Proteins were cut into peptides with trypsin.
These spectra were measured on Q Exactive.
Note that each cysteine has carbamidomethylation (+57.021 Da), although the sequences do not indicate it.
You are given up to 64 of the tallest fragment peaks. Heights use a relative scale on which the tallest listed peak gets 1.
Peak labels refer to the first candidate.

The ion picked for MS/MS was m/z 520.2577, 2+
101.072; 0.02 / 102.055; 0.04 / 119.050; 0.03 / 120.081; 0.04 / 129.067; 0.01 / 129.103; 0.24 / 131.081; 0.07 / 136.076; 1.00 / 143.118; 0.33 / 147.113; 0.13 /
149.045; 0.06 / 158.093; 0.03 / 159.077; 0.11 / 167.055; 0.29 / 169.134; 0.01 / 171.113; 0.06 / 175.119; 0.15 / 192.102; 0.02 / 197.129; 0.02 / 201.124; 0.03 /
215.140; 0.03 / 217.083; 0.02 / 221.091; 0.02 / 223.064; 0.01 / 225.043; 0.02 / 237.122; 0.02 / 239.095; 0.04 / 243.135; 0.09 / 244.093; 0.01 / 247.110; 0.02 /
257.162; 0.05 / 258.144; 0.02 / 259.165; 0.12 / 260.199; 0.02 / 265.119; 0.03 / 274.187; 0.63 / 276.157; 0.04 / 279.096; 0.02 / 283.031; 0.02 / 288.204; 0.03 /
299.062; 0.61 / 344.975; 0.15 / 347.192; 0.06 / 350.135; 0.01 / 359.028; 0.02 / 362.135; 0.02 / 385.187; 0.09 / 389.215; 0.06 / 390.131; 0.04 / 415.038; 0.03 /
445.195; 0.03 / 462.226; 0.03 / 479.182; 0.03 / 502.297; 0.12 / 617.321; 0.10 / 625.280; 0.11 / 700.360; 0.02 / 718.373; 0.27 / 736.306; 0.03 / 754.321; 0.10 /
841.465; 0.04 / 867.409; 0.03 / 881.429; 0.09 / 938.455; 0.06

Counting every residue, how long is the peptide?
Residues: 9.

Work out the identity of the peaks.
y1: 175.119
y2: 274.187
y3: 389.215
y4: 502.297
y5: 617.321
y6: 718.373
y7: 881.429
y8: 938.455
b2: 159.077
y1-NH3: 158.093
y2-NH3: 257.162
y4-NH3++: 243.135
y6-H2O: 700.360
a2: 131.081
internal-TD: 217.083
internal-GY: 221.091
internal-YT-CO: 237.122
internal-YT-H2O: 247.110
internal-YT: 265.119
internal-TDID: 445.195
Imm-Y: 136.076

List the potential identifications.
{"TGYTDIDVR": "99%"}
Probably co-isolated: GIIEYDAEK (2+, m/z 519.26): y1 147.113, b2 171.113, y2 276.157, y3 347.192, y5 625.280, y6 754.321, y7 867.409